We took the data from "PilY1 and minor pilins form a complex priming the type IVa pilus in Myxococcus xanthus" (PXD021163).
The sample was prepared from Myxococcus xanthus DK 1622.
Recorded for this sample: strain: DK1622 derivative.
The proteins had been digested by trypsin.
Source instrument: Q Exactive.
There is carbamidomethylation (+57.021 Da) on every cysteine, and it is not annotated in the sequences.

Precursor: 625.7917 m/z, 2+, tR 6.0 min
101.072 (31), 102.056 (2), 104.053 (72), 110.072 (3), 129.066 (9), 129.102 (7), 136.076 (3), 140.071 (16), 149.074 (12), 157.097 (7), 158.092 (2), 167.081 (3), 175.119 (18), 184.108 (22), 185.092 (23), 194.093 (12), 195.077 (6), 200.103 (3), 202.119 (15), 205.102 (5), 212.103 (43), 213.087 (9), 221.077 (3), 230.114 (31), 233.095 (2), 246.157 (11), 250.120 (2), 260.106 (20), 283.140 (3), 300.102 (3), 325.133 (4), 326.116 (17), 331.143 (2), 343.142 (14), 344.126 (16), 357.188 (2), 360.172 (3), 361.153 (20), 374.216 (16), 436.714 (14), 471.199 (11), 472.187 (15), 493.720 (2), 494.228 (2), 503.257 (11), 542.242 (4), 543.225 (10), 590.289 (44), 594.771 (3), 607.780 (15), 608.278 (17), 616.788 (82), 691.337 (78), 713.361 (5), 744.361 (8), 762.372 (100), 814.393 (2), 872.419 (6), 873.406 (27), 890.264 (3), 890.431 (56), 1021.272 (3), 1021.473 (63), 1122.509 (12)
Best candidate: QTMQATSEQAR
Conf.: very high, 99%
Elemental formula: C48H83N17O20S | Theoretical neutral mass: 1249.5721 Da | Mass error: -2.6 ppm | Matched intensity: 80% | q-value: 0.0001 | From protein: Methyl-accepting chemotaxis protein (MXAN_6962, Q1CWZ6) | Protein positions: 531-541 | Residues whose order the peaks leave open: Q1-T2
What each peak is:
762.372  y7
616.788  precursor-H2O^2+
691.337  y6
104.053  imm(M)
1021.473  y9
890.431  y8
590.289  y5
212.103  b2-H2O
101.072  a1
230.114  b2
873.406  y8-NH3
361.153  b3
260.106  internal MQ
175.119  y1
344.126  b3-NH3
374.216  y3
202.119  a2
472.187  b4-NH3
436.714  y8-H2O^2+
343.142  b3-H2O
503.257  y4
471.199  b4-H2O
246.157  y2
543.225  b5-NH3
213.087  b2-NH3
744.361  y7-H2O
872.419  y8-H2O
205.102  internal TM-CO
542.242  b5-H2O
200.103  internal QA
357.188  y3-NH3
102.056  imm(E)
233.095  internal TM
158.092  y1-NH3
331.143  internal MQA